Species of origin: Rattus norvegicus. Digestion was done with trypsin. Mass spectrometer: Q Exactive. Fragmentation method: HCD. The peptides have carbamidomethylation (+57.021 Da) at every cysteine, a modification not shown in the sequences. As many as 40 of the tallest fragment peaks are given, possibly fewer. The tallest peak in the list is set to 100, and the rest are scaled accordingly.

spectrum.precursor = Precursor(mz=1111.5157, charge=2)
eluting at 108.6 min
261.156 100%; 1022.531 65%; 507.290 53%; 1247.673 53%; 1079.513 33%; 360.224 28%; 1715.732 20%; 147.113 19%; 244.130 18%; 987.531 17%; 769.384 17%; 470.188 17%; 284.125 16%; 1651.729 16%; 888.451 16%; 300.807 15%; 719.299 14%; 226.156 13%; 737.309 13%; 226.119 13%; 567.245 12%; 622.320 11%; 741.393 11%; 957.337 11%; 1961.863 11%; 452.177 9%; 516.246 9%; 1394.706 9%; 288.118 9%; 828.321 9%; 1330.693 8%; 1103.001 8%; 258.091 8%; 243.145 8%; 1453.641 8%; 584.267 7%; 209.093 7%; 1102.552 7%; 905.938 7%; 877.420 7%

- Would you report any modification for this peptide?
  Yes - cyclisation to pyroglutamate on the N-terminus and oxidation on M9.

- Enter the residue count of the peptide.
  Residue count: 20.

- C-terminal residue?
  Lysine [K].

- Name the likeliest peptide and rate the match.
  (pyro)-QATEGPCTM(ox)PKPGVFDFVNK - 99%

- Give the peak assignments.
  147.113 (y1), 226.156 (internal-PK), 243.145 (y2-H2O), 244.130 (y2-NH3), 258.091 (internal-PC), 261.156 (y2), 284.125 (b3), 288.118 (internal-TEG), 360.224 (y3), 452.177 (b5-H2O), 470.188 (b5), 507.290 (y4), 516.246 (internal-PGVFD), 567.245 (b6), 622.320 (y5), 769.384 (y6), 828.321 (b8), 957.337 (b9-H2O), 1022.531 (y9), 1079.513 (p-CH4SO 2+), 1103.001 (p-NH3 2+), 1247.673 (y11), 1394.706 (y12), 1453.641 (b14), 1715.732 (b16), 1961.863 (b18)

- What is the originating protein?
  Enoyl-CoA delta isomerase 2 (Eci2, Q5XIC0), residues 69 to 88.

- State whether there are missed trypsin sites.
  Count: 0.

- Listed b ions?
  b3, b5, b6, b8, b14, b16 and b18.